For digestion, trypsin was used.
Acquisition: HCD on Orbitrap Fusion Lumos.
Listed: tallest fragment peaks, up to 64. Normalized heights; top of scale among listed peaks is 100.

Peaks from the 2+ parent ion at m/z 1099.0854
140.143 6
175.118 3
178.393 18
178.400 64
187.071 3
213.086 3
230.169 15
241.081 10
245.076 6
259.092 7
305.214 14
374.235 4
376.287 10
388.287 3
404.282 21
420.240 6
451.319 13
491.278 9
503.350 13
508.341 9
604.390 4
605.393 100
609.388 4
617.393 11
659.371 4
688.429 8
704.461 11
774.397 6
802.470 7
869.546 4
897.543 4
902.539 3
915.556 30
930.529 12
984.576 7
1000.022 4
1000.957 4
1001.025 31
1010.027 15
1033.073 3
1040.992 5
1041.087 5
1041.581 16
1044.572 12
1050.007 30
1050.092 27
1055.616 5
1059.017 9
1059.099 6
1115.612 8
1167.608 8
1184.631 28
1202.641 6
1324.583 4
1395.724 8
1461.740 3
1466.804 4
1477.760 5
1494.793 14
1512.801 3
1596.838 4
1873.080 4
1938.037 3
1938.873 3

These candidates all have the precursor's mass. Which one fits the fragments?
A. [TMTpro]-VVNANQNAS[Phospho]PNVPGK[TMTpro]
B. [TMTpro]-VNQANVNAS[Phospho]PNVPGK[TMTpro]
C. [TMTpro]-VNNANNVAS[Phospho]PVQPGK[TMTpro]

A, peptide [TMTpro]-VVNANQNAS[Phospho]PNVPGK[TMTpro].

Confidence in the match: 99%
Annotation: y1+ at 451.319, y2+ at 508.341, y3+ at 605.393, y4+ at 704.461, y6+ at 915.556, b1+ at 404.282, b2+ at 503.350, b3+ at 617.393, b4+ at 688.429, b5+ at 802.470, b6+ at 930.529, b7+ at 1044.572, b8+ at 1115.612, y7-H3PO4+ at 984.576, y8-H3PO4+ at 1055.616, y13-H3PO4+ at 1596.838, b9-H3PO4+ at 1184.631, b11-H3PO4+ at 1395.724, b12-H3PO4+ at 1494.793, a1+ at 376.287, a6+ at 902.539, parent-H3PO4++ at 1050.092, tag ion at 305.214